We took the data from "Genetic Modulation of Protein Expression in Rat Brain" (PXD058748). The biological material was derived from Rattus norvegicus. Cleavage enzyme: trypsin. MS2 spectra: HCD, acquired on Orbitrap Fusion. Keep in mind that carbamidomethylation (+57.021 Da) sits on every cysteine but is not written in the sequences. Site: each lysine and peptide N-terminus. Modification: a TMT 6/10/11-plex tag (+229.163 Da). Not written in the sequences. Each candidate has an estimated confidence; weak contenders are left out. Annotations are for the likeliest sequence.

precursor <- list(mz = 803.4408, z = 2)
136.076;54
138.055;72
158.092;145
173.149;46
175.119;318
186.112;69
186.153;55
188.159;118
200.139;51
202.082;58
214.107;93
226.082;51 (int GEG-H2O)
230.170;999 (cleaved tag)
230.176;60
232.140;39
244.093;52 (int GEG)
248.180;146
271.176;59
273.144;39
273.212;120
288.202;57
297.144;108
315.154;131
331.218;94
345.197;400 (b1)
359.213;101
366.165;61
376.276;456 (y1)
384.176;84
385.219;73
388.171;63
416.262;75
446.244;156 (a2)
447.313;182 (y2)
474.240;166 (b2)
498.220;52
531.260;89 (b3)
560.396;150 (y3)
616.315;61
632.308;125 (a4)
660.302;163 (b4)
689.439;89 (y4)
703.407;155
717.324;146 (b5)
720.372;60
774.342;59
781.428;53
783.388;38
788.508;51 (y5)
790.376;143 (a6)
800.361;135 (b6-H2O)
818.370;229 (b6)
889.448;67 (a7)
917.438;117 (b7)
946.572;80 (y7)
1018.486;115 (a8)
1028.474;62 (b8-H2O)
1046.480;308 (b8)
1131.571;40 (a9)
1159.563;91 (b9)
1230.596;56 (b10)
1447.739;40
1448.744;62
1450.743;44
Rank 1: DEGEGTVELAK
Probability: 99%
Alternative assignments: none found
PTMs: only the fixed ones
Formula: C63[13C]8H118N14[15N]2O25
Intensity explained: 61%
Cleavages seen: 10 of 10
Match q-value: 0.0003
From protein: Rho GTPase activating protein 22 (Arhgap22, A0A0G2JTT7)
Organism: Rattus norvegicus
Precursor neutral mass: 1604.867 Da
Order not shown by the fragments: none